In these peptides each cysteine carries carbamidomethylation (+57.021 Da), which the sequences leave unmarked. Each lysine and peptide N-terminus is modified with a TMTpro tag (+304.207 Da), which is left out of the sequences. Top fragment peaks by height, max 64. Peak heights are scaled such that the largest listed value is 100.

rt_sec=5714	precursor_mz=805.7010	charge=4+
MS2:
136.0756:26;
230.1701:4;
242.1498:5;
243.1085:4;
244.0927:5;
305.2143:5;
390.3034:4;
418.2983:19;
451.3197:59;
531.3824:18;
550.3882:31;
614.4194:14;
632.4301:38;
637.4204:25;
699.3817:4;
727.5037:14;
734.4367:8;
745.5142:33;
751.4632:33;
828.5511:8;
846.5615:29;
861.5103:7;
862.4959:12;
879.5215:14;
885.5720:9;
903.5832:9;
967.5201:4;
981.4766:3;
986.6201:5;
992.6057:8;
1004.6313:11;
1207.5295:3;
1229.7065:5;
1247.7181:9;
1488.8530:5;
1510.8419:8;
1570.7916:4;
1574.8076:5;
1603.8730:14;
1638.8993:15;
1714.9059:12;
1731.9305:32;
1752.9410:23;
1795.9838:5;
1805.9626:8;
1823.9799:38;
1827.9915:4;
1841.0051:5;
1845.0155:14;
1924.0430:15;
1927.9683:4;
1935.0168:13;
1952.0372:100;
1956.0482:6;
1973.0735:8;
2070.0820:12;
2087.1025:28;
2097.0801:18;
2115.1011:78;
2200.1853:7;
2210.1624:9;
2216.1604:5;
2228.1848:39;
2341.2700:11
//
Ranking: unknown

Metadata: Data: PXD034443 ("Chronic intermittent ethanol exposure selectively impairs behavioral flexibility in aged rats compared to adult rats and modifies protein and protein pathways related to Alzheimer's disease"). The sample originates from Rattus norvegicus. Conditions of this sample: material: hippocampus; time: aged (70 weeks old at start); tmt mix: ethanol gavage and water gavage rats; fraction: 16. Protease for the digest: trypsin. What were the spectra measured on? Q Exactive HF.